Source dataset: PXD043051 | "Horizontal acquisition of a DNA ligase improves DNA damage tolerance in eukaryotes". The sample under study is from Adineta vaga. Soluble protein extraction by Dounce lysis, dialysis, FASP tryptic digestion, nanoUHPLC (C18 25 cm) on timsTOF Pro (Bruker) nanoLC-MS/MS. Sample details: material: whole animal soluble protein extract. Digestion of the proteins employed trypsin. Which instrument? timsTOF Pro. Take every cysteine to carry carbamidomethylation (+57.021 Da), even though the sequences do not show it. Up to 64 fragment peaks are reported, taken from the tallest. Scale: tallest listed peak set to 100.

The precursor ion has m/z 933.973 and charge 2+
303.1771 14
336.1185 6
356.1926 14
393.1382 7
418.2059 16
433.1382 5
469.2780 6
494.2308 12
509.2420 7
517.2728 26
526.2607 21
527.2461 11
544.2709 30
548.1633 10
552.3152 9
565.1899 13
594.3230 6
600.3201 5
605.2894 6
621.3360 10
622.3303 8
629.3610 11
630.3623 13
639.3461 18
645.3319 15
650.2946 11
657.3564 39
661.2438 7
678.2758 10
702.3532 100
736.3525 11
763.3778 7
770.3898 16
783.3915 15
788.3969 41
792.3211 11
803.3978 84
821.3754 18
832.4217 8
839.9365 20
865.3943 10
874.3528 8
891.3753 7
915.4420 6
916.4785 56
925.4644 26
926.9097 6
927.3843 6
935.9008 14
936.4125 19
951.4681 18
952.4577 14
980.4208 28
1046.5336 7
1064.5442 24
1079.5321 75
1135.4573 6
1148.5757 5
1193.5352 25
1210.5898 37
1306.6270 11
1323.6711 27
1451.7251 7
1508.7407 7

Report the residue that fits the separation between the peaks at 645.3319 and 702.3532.
For a gap of 57.0213, the match is glycine (G), with residue mass 57.0215.

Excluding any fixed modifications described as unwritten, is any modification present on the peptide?
Negative.

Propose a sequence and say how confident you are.
STIGGQLMYLTGQVDQR
Confidence: very strong, 99%
Close rivals: none

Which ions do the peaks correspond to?
702.3532 y6
803.3978 y7
916.4785 y8
788.3969 b8
657.3564 b7
1210.5898 y10
544.2709 b6
1323.6711 y11
517.2728 y4
925.4644 precursor-NH3^2+
1064.5442 b10
526.2607 b6-H2O
839.9365 y15^2+
951.4681 b9
639.3461 b7-H2O
770.3898 b8-H2O
418.2059 y3
645.3319 y5
783.3915 y14^2+
303.1771 y2
356.1926 int(IGGQ)
527.2461 b6-NH3
629.3610 a7
1508.7407 y13
1046.5336 b10-H2O
509.2420 int(MYLT)
1451.7251 y12
1148.5757 b11-NH3

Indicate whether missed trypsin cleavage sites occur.
No missed sites.

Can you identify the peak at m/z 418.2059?
The ion y3 gives the peak at m/z 418.2059; it corresponds to the last 3 residues (DQR), charge 1+.

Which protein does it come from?
Tr-type G domain-containing protein (XAT740_LOCUS38802, A0A815S133, Adineta ricciae), residues 175 to 191 (shared; other genes: 2).